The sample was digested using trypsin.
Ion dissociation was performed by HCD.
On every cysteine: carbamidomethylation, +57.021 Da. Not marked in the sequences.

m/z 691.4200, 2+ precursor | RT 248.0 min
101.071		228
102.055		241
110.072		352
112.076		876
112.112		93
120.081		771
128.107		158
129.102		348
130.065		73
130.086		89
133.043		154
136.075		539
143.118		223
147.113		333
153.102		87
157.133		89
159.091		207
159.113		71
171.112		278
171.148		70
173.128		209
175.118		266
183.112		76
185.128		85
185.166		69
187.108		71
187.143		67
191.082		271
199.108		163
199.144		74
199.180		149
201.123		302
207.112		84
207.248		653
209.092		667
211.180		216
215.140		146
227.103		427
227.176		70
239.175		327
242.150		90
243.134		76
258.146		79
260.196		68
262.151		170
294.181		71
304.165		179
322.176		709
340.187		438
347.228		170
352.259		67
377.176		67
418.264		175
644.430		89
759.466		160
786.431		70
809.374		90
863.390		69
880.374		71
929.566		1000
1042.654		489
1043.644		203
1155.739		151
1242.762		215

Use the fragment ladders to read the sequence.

For precursor m/z 691.4200 and charge 2+: neutral mass 1380.825 Da.

y series, read from the C-terminus, starting from water plus a proton (19.018):
y1 147.113: +128.095 = K
y2 260.196: +113.083 = L/I
y3 347.228: +87.032 = S
y4 418.264: +71.036 = A
y6 644.430: +226.166 = a gap consistent with L/I + L/I
y7 759.466: +115.036 = D
y9 929.566: +170.100 = a mass that would fit A + V, or G + L/I
y10 1042.654: +113.088 = L/I
y11 1155.739: +113.085 = L/I
y12 1242.762: +87.023 = S
From the last y ion up to MH+: 139.07 = P with the terminal +42.01

b-ion ladder, read starting at the N-terminus, from a single proton (1.007):
b2 227.103: +226.096 = a mass that would fit E + P
b3 340.187: +113.084 = L/I

What the steps support is [+42.0106]-PSLL{170.100}D{226.166}ASLK; they leave the rest open. Leu and Ile weigh the same, so both are written L.

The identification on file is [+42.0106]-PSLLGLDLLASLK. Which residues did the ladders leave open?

The gap of 170.100 is GL, calculated 170.106.
The gap of 226.166 is LL, calculated 226.168.
Total: 1380.823 Da calculated, 1380.825 Da from the precursor.

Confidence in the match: 99%
Fragment assignments: 112.076 a1, 129.102 y1-18, 130.086 y1-17, 143.118 int. LG-28, 147.113 y1, 157.133 int. LA-28, 171.112 int. LG, 173.128 int. SL-28, 183.112 int. SL-18, 185.128 int. LA, 199.108 a2, 199.180 int. LL-28, 201.123 int. SL, 209.092 b2-18, 227.103 b2, 227.176 int. LL, 260.196 y2, 322.176 b3-18, 340.187 b3, 347.228 y3, 418.264 y4, 644.430 y6, 759.466 y7, 929.566 y9, 1042.654 y10, 1155.739 y11, 1242.762 y12